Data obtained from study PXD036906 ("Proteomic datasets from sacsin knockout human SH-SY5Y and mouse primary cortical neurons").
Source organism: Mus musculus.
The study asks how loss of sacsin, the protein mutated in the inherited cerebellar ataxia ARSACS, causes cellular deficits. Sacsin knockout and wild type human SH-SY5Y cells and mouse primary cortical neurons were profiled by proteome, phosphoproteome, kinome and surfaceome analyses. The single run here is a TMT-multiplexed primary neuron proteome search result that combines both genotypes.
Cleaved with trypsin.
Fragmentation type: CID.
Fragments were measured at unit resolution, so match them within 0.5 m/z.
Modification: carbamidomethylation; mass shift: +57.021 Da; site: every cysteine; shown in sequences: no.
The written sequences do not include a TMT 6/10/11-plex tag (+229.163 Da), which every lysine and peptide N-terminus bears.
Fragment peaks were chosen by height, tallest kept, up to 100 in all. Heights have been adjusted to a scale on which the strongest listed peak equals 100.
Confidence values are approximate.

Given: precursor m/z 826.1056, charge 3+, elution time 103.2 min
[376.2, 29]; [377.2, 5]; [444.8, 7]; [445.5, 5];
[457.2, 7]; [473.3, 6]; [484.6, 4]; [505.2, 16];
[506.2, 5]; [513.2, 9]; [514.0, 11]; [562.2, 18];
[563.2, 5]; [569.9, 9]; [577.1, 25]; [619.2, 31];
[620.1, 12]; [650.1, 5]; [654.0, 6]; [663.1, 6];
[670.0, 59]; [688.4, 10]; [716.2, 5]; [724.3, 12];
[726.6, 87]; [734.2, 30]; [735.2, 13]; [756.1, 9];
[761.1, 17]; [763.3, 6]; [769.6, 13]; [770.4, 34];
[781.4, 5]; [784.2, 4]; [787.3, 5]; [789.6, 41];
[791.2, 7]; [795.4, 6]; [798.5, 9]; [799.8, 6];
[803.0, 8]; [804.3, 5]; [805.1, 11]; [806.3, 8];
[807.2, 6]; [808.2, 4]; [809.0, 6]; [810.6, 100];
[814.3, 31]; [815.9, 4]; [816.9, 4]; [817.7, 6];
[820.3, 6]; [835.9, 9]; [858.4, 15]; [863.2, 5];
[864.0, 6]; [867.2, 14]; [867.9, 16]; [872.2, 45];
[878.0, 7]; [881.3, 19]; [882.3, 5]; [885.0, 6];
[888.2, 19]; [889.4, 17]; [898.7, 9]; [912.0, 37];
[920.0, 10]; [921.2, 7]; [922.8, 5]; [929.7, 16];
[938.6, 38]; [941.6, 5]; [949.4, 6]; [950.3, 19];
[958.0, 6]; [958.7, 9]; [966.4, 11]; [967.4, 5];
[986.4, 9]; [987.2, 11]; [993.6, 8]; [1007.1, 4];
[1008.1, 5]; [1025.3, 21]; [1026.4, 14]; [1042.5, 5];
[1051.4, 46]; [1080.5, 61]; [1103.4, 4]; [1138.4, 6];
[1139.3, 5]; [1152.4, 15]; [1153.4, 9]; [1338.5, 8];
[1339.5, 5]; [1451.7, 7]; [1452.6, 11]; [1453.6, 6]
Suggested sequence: NLGPINQWWLSGFDGGEK (near certain)
Molecular formula: C109[13C]8H172N26[15N]2O31 | Calculated mass: 2475.2952 Da | Bonds covered: 14 of 17 | Neutral mass: 2475.295 Da | Order not fixed by the main ion series: N1-L2, P4-I5, N6-Q7
Fragment annotation: 376.2 -> y1, 377.2 -> y1 iso1, 457.2 -> b2, 505.2 -> y2, 506.2 -> y2 iso1, 513.2 -> y8++, 514.0 -> b3, 562.2 -> y3, 563.2 -> y3 iso1, 569.9 -> y9++, 619.2 -> y4, 620.1 -> y4 iso1, 670.0 -> b9++, 716.2 -> y5-H2O, 724.3 -> b5, 726.6 -> b10++, 734.2 -> y5, 735.2 -> y5 iso1, 756.1 -> y11++, 769.6 -> b11++, 789.6 -> b12-H2O++, 798.5 -> b12++, 867.9 -> y13-H2O++, 872.2 -> b13++, 881.3 -> y6, 882.3 -> y6 iso1, 929.7 -> b14++, 938.6 -> y7, 958.0 -> b15++, 966.4 -> b7, 967.4 -> b7 iso1, 986.4 -> b16++, 1025.3 -> y8, 1026.4 -> y8 iso1, 1051.4 -> b17++, 1138.4 -> y9, 1139.3 -> y9 iso1, 1152.4 -> b8, 1153.4 -> b8 iso1, 1338.5 -> b9, 1339.5 -> b9 iso1, 1451.7 -> b10